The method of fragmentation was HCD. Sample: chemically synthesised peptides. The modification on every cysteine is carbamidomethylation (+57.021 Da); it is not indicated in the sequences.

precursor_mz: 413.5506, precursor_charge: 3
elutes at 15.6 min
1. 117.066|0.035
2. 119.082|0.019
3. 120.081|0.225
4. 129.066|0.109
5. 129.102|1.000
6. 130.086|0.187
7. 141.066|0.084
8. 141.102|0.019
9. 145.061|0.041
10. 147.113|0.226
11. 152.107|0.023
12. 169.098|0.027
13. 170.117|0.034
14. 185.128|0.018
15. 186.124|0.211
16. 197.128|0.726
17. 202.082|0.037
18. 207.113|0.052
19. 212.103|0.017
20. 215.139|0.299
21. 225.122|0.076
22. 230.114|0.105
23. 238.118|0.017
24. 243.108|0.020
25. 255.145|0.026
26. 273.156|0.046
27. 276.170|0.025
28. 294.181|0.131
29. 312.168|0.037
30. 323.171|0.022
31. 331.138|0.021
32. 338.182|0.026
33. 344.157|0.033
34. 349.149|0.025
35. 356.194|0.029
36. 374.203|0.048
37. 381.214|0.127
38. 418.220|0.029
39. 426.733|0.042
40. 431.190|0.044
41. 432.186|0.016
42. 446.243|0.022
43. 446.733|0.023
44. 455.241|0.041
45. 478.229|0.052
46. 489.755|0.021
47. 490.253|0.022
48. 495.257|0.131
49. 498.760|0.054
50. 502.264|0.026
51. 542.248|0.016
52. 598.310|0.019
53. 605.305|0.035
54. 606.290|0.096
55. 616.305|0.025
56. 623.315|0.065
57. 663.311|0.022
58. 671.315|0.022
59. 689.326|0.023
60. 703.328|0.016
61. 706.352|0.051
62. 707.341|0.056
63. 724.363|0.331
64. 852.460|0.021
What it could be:
1. ELSGKTQNSFK (confidence 99%)
Modifications: none
Calculated monoisotopic mass: 1237.6303 Da
Share of listed intensity explained: 74%
Cleavages seen: 9 of 10
Observed mass: 1237.630 Da
Peak annotations:
117.066	internal-SG-CO
120.081	Imm-F
129.102	y1-H2O
130.086	y1-NH3
145.061	internal-SG
147.113	y1
186.124	internal-GK
202.082	internal-NS
212.103	internal-TQ-H2O
215.139	a2
225.122	b2-H2O
230.114	internal-TQ
243.108	internal-QN
255.145	internal-SGK-H2O
273.156	internal-SGK
276.170	y2-H2O
294.181	y2
331.138	internal-NSF-H2O
344.157	internal-TQN
349.149	internal-NSF
374.203	internal-SGKT
381.214	y3
418.220	y7-NH3 2+
426.733	y7 2+
431.190	internal-TQNS
446.733	y8-NH3 2+
455.241	y8 2+
478.229	y4-NH3
489.755	y9-H2O 2+
490.253	y9-H2O 2+ isotope
495.257	y4
498.760	y9 2+
605.305	y5-H2O
606.290	y5-NH3
623.315	y5
706.352	y6-H2O
707.341	y6-NH3
724.363	y6
852.460	y7